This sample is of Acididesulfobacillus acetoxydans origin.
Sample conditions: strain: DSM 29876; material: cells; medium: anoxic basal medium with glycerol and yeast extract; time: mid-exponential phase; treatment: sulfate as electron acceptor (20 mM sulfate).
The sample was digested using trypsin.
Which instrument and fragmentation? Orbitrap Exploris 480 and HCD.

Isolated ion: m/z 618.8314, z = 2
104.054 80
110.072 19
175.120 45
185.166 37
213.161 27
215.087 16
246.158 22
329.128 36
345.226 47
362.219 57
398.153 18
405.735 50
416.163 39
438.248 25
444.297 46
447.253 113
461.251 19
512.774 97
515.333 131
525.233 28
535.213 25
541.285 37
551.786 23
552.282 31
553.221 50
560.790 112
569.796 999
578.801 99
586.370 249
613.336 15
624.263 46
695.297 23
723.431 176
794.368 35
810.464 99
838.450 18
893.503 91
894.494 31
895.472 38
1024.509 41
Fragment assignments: {"y6": 613.336, "y8 +PQ": 838.450, "y9 +G": 895.472, "y10 +E": 1024.509, "b2 +VL": 213.161, "y11-NH3++": 560.790, "a2": 185.166}
Best match: VLEGPQSGPQPK
Confidence in the match: 80%
Other contenders: ADRSYGIQVAR with an M+1 precursor, probability 5%
Different peptides fit this precursor.
Observed mass: 1235.648 Da